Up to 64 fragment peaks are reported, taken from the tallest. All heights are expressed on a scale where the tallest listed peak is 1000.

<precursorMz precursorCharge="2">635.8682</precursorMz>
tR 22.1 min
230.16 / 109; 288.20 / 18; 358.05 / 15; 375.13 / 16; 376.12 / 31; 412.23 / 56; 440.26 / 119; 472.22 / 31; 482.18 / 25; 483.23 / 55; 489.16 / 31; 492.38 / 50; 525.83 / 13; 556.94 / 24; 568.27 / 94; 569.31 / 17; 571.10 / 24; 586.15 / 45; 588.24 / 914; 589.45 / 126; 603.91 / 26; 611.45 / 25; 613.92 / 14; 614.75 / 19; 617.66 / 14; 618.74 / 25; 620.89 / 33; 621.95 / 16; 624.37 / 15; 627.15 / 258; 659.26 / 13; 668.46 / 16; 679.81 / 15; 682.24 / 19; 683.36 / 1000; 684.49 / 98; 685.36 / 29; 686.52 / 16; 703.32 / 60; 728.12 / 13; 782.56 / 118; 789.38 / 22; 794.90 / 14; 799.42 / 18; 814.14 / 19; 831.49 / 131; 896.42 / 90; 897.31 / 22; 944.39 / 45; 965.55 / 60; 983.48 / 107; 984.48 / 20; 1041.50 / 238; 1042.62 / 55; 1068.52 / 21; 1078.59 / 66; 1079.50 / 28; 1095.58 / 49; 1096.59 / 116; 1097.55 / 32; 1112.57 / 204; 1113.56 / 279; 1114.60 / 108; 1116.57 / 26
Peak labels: 288.20: y2; 489.16: y4; 588.24: y5; 703.32: y6; 831.49: y7; 944.39: y8; 440.26: b2; 568.27: b3; 683.36: b4; 782.56: b5; 896.42: b6; 983.48: b7; 1096.59: b8; 472.22: y4-17; 965.55: b7-18; 1078.59: b8-18; 412.23: a2; 1068.52: a8; 627.15: prec-18^2; 569.31: b3 iso1; 684.49: b4 iso1; 897.31: b6 iso1; 984.48: b7 iso1; 1097.55: b8 iso1
Possible sequences:
1. [TMT6plex]-PIQDVNSLR [0.99]
Elemental formula: C52[13C]4H96N15[15N]O17 | Theoretical neutral mass: 1269.7244 Da | Share of listed intensity explained: 65% | Protein's organism: Homo sapiens | Neutral mass: 1269.722 Da | Stretches of unproven order: none

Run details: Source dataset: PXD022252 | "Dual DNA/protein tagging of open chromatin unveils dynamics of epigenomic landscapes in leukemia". The sample was taken from Homo sapiens. Experimental condition: material: nuclear lysate; extract: streptavidin enrichment of biotin-tagged chromatin proteins. The proteins underwent trypsin digestion. The instrument in this experiment was LTQ Orbitrap; ions were fragmented by CID. Expect fragment mass errors of up to 0.5 m/z.